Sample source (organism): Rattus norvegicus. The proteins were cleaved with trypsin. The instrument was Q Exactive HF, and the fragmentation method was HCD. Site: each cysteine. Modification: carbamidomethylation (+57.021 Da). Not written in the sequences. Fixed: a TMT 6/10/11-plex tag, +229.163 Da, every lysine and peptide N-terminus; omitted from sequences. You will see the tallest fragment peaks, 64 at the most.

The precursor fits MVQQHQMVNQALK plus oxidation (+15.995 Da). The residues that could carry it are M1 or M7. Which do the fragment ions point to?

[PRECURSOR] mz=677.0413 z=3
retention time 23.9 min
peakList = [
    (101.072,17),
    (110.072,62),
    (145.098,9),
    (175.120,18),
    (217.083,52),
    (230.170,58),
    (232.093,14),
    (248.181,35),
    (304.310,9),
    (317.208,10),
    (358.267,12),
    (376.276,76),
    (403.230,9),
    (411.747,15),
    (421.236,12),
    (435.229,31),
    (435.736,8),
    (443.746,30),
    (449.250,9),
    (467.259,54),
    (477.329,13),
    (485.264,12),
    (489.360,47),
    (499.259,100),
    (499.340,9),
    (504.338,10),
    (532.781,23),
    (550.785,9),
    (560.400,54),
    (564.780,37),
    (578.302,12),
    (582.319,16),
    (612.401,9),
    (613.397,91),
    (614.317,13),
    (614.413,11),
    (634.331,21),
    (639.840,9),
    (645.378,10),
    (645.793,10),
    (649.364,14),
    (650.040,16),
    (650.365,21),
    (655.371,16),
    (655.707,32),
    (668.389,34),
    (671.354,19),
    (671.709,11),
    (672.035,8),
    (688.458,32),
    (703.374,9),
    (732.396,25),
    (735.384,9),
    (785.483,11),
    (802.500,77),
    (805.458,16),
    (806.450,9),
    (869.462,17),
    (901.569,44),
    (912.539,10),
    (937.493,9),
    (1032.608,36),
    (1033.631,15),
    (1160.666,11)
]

M1 fits b5++ at 435.229, b6++ at 499.259 and y7 at 1032.608; the alternative, M7, fails to. The position is M1, as in M(+15.99)VQQHQMVNQALK.

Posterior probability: 99%
Matched peaks: imm Q 101.072, imm H 110.072, whole tag 230.170, y1-H2O 358.267, y1 376.276, b5++ 435.229, y2 489.360, b6++ 499.259, y3 560.400, b7++ 564.780, b8++ 614.317, y9++ 649.364, precursor-CH4SO+++ 655.707, b4-CH4SO 668.389, y4 688.458, b4 732.396, y5 802.500, b5-CH4SO 805.458, y6 901.569, y7 1032.608, y8 1160.666